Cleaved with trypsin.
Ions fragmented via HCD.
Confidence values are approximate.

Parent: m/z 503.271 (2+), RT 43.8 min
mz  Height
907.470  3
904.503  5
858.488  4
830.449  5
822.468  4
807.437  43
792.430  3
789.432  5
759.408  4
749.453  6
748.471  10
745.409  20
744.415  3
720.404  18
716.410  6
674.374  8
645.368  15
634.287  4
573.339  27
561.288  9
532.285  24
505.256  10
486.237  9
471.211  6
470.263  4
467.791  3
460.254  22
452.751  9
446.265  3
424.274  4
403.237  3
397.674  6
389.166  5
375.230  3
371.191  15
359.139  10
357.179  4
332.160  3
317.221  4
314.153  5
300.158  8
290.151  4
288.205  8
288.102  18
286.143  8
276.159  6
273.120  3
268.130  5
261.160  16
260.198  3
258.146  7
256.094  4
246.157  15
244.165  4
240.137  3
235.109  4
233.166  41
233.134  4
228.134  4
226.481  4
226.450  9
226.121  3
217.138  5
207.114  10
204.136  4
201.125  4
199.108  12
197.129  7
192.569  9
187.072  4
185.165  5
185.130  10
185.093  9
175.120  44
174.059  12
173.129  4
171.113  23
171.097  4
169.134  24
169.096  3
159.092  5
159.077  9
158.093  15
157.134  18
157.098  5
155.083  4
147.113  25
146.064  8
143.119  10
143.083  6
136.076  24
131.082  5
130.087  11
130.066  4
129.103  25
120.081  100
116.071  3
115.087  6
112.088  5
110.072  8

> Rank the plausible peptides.
* TPSFLGLDR (0.99)

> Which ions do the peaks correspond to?
175.120 y1, 290.151 y2, 403.237 y3, 460.254 y4, 573.339 y5, 720.404 y6, 807.437 y7, 904.503 y8, 452.751 y8 2+, 199.108 b2, 286.143 b3, 716.410 b7, 158.093 y1-NH3, 273.120 y2-NH3, 789.432 y7-H2O, 268.130 b3-H2O, 171.113 a2, 258.146 a3, 314.153 internal PSF-H2O, 332.160 internal PSF, 112.088 Imm-R-NH3, 120.081 Imm-F
Another precursor seems to contribute: FLAIDAVEK (2+), giving 147.113 y1, 261.160 b2, 276.159 y2, 446.265 y4, 561.288 y5, 674.374 y6, 745.409 y7